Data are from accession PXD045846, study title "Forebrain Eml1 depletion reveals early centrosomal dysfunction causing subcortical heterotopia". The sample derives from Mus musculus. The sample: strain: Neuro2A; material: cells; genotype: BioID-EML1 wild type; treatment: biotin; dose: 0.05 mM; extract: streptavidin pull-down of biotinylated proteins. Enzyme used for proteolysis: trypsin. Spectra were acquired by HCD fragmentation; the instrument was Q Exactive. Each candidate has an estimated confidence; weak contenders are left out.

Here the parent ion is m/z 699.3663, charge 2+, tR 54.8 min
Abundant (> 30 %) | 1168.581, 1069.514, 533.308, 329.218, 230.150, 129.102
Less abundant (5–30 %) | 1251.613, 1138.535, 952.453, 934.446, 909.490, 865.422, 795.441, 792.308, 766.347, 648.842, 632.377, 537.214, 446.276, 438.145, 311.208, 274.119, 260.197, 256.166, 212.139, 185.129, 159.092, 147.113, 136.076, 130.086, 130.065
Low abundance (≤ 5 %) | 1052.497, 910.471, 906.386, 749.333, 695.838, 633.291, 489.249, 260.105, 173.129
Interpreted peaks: 129.102 is y1-H2O, 130.086 is y1-NH3, 136.076 is immonium Y, 147.113 is y1, 159.092 is immonium W, 212.139 is b2-H2O, 230.150 is b2, 260.105 is internal VC[Carbamidomethyl], 260.197 is y2, 274.119 is internal SW, 311.208 is b3-H2O, 329.218 is b3, 438.145 is internal C[Carbamidomethyl]NY, 446.276 is y3, 489.249 is b4, 533.308 is y4, 537.214 is internal VC[Carbamidomethyl]NY, 632.377 is y5, 648.842 is y10^2, 749.333 is b6-NH3, 795.441 is y6, 865.422 is b7, 909.490 is y7, 934.446 is b8-H2O, 952.453 is b8, 1069.514 is y8, 1138.535 is b9, 1168.581 is y9, 1251.613 is b10
Matches:
#1 TKVC[Carbamidomethyl]NYVSWIK - almost certain, 99%
Formula: C64H100N16O17S | Precursor mass error: +0.5 ppm | Explained intensity: 91% | Bond coverage: 10 of 10 | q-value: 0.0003 | Taxon: Bos taurus | Residues whose order the peaks leave open: none